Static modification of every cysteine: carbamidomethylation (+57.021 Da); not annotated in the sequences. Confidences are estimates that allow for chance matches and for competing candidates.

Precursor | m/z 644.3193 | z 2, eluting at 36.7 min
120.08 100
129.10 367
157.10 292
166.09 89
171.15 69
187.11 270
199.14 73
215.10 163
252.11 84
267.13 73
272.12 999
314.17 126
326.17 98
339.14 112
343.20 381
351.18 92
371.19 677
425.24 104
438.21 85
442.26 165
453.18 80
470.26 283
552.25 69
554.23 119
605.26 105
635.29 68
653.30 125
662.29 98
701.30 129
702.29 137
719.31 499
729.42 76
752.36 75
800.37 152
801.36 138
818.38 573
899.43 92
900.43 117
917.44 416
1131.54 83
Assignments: 166.09 y1, 267.13 y2, 605.26 y5, 662.29 y6, 719.31 y7, 818.38 y8, 917.44 y9, 1131.54 y11, 157.10 b2, 272.12 b3, 371.19 b4, 470.26 b5, 701.30 y7-H2O, 702.29 y7-NH3, 800.37 y8-H2O, 899.43 y9-H2O, 129.10 a2, 343.20 a4, 442.26 a5, 171.15 int VV-CO, 187.11 int VD-CO, 199.14 int VV, 215.10 int VD, 252.11 int GGH, 314.17 int VDV, 339.14 int HSN, 351.18 int VGGH, 120.08 immonium F
Candidate peptides: {"GVDVVVGGHSNTF": 0.99}
Molecular formula: C56H86N16O19
Calculated monoisotopic mass: 1286.6255 Da
Share of listed intensity explained: 85%
Bond coverage: 9 of 12
Order taken from the database: G1-V2, H9-N11

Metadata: The sample was taken from Homo sapiens. Fragmentation type: HCD.